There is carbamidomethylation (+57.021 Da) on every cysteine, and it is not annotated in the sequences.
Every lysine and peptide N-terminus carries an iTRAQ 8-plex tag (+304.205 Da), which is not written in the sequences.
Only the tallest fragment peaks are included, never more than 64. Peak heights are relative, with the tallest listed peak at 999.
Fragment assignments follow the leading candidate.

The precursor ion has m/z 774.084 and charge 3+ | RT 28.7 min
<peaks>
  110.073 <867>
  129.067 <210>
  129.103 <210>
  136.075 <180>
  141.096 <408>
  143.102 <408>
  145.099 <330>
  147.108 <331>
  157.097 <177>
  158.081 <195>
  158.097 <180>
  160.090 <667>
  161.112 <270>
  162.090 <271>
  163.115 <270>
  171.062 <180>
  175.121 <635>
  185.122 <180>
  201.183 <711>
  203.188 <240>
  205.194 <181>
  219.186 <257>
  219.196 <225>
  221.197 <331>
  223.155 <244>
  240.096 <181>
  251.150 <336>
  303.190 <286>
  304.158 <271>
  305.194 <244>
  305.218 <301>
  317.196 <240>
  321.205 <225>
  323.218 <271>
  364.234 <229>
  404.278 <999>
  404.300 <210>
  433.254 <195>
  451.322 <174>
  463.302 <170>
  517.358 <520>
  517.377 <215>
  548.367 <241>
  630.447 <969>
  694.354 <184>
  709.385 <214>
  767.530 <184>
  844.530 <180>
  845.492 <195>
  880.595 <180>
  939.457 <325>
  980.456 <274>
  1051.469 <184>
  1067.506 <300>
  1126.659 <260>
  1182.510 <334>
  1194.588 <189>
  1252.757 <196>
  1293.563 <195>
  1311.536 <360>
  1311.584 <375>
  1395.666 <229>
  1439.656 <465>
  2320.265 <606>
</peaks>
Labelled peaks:
- y1 +R, 175.121
- y8, 980.456
- y10 +LT, 1194.588
- y12 +SN, 1395.666
- b5, 1126.659
Assignment: KMGSNLTASEEEFLR (prob. 90%)
Formula: C86[13C]14H166N26[15N]2O32S | Explained intensity: 8% | Source protein: Beta-catenin-interacting protein 1 (Ctnnbip1, Q9JJN6) | Position in protein: 28-42 | Order taken from the database: K1-G3, S4-N5, L6-T7, A8-L14

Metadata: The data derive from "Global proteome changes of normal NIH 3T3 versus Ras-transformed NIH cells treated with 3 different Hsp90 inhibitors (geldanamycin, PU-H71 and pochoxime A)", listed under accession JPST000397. Origin (species): Mus musculus. Conditions of this sample: material: cultured fibroblast cells; time: 24 h treatment; medium: DMEM with 10% fetal bovine serum; mixed in run: normal NIH-3T3 and Ras-transformed NIH-3T3 cells treated with vehicle (DMSO), geldanamycin, PU-H71 or pochoxime A. Protein digestion was performed with trypsin. Recorded on TripleTOF 5600.